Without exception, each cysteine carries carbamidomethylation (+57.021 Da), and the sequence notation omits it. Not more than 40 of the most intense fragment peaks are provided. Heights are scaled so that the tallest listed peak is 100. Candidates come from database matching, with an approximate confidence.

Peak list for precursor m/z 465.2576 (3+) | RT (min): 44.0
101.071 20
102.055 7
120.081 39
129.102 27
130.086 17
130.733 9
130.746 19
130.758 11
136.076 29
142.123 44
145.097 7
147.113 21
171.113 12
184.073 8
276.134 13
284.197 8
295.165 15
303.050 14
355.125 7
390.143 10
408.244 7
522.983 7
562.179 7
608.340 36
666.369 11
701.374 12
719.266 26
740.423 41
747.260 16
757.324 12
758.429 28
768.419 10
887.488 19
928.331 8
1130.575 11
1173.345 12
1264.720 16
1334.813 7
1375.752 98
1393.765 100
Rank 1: EMRKAGIFQSVK
Posterior probability: 0.90
Modifications: none; Calculated mass: 1392.7548 Da; Bond coverage: 3 of 11; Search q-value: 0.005
Marked peaks:
m/z 101.071: immonium Q
m/z 102.055: a1
m/z 120.081: immonium F
m/z 129.102: y1-18
m/z 130.086: y1-17
m/z 147.113: y1
m/z 608.340: y5
m/z 768.419: b7-18
m/z 1130.575: b10-18
m/z 1264.720: y11
m/z 1393.765: p

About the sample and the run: The sample is from Homo sapiens. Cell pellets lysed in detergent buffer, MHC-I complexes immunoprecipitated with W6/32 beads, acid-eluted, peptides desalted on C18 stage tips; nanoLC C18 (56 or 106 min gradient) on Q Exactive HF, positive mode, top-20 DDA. The sample: strain: Fibro-iPSC; material: cells; treatment: untreated; extract: MHC class I immunoprecipitation (W6/32). Enzyme: none (no digestion step). Instrument of acquisition: Q Exactive HF.